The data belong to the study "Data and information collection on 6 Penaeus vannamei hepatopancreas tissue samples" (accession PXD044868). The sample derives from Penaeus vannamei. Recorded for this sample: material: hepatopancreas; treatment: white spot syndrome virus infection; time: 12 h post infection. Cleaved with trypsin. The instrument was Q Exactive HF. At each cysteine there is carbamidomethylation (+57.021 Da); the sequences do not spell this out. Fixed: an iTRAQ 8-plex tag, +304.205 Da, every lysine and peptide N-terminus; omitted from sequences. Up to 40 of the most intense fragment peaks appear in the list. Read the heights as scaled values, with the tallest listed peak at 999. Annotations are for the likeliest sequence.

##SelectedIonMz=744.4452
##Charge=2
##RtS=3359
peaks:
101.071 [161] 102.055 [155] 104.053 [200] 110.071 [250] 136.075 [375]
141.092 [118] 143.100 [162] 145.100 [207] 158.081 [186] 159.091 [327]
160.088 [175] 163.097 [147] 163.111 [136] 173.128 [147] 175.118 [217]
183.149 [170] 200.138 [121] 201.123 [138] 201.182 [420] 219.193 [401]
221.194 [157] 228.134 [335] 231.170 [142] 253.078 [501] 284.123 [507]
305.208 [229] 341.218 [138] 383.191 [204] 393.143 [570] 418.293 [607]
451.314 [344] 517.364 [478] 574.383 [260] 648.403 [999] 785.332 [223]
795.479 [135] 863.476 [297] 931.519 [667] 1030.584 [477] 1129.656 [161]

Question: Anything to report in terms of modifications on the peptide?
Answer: No.

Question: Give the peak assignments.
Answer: 101.071: imm Q; 102.055: imm E; 104.053: imm M; 231.170: y_2; 284.123: internal PGE; 341.218: y_3-18; 383.191: internal PGEV; 418.293: b_1; 517.364: b_2; 648.403: b_3; 931.519: b_6; 1030.584: b_7; 1129.656: b_8

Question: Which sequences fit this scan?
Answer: {"LVMPGEVVQVL": "99%"}

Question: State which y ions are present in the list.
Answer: y2.

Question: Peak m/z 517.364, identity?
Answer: The peak at m/z 517.364 is the ion b_2, which here means the first 2 residues (LV), charge 1+.

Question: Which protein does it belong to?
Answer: ubiquitinyl hydrolase 1 (C7M84_015160, A0A3R7PCN4), residues 2321 to 2331.